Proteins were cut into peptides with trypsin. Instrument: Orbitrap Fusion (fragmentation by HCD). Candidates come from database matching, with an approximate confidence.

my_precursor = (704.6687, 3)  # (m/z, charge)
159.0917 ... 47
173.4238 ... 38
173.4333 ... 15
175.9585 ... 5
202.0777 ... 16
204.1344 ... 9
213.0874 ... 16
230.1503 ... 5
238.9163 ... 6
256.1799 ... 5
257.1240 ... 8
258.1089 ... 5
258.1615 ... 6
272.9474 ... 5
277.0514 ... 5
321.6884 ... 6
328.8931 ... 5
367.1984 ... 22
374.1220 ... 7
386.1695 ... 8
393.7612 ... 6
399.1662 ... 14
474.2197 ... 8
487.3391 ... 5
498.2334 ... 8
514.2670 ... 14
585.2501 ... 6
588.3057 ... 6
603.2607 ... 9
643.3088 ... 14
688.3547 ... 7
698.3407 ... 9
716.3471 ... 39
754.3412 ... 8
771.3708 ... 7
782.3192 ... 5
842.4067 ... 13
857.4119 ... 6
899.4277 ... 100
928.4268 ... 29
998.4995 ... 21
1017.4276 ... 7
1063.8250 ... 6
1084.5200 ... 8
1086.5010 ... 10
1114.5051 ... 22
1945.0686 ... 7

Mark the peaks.
159.0917 is immonium W; 204.1344 is y2; 213.0874 is int. PD; 230.1503 is b2; 257.1240 is int. GAQ; 258.1089 is int. QE; 367.1984 is y3; 374.1220 is int. EDE; 386.1695 is int. GAQE; 399.1662 is int. PDW; 474.2197 is b4; 498.2334 is int. PDWV; 514.2670 is y4; 585.2501 is b5-18; 603.2607 is b5; 643.3088 is y5; 688.3547 is a6; 698.3407 is b6-18; 716.3471 is b6; 754.3412 is y6-17; 771.3708 is y6; 842.4067 is y7; 899.4277 is y8; 928.4268 is b8; 998.4995 is y9; 1114.5051 is b9

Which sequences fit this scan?
TKEDEIPDWVGAQEFYGK, very high, 99%

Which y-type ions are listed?
y2, y3, y4, y5, y6, y7, y8 and y9.

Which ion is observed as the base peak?
That peak, m/z 899.4277, is y8: the last 8 residues (GAQEFYGK), charge 1+.